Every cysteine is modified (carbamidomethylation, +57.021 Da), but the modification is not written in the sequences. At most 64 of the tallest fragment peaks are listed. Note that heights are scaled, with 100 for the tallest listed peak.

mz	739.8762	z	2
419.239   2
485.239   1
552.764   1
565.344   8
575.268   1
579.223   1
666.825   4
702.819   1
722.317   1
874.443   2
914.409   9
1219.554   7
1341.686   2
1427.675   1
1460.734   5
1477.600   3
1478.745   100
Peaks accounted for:
565.344 → y5
874.443 → y8 +HGD
1341.686 → y13
914.409 → b9
1219.554 → b12 +PHA
666.825 → b13++ +L
1478.745 → parent
419.239 → internal-PHAL
Rank 1: HVVDAT(-18.01)HGDPHALK (unlikely); or HVVD(-18.01)ATHGDPHALK (unlikely)
The peaks do not settle the modification site.

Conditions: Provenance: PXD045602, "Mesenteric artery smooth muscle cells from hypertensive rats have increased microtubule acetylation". Sample from Rattus norvegicus. Conditions of this sample: material: mesenteric artery; extract: anti-acetylated tubulin immunoprecipitation, trypsin and Glu-C digest. The proteins were cleaved with trypsin. Instrument | timsTOF Pro. Fragment m/z values are singly charged equivalents where a charge could be assigned, and as recorded otherwise.